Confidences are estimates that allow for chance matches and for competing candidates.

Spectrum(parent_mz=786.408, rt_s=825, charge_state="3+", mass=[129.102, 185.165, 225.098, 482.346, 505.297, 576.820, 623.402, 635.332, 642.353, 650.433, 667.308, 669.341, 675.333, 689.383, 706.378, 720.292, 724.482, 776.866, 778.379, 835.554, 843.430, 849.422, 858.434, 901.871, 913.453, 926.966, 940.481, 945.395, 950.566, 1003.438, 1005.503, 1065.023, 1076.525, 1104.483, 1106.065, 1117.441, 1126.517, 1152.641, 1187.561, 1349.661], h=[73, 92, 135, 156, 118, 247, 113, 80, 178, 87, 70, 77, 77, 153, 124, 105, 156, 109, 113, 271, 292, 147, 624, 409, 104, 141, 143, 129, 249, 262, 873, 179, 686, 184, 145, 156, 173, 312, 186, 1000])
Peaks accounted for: [(505.297, "y5"), (642.353, "y6"), (858.434, "y8"), (1005.503, "y9"), (1076.525, "y10"), (482.346, "b4"), (650.433, "b6"), (835.554, "b8"), (950.566, "b9"), (1152.641, "b11"), (576.820, "b11 2+"), (926.966, "b17 2+"), (1106.065, "b21 2+"), (129.102, "y1-H2O"), (1187.561, "y11-H2O"), (849.422, "b16-H2O 2+"), (185.165, "a2"), (225.098, "HS internal")]
Putative peptide: VIIRPAGKDSDEAFSEHSTLGK
Assignment confidence: 99%
Next best: none
PTMs: none | Matched intensity: 53% | Neutral mass: 2356.202 Da | Residues the ladder does not order: V1-R4, P5-A6, G7-K8, S10-D11, S15-E16, S18-G21

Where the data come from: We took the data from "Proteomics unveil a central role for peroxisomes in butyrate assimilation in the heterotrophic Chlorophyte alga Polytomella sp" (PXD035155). Taxonomy: Polytomella sp. SAG 198.80. Recorded for this sample: strain: SAG 198.80; material: cells; medium: HAP medium with acetate (1 gC/L); time: exponential growth phase. Enzymatic digestion was performed using trypsin. Note that the instrument was Q Exactive HF.